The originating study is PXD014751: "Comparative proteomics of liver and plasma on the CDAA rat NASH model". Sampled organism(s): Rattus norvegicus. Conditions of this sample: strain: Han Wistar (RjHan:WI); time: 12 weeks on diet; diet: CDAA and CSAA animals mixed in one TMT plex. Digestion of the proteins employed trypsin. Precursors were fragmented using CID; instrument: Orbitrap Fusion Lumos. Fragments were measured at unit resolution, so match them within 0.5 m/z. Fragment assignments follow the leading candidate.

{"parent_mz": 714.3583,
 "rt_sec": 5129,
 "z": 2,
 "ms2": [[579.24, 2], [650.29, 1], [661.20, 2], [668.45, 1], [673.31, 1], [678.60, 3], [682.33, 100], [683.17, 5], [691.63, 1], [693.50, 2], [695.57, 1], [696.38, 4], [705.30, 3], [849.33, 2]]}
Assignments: 579.24 is y4, 705.30 is precursor-H2O^2
Assignment: (+229.16)-M(+15.99)ASGQEYQIR - 0.50
Observed mass: 1426.702 Da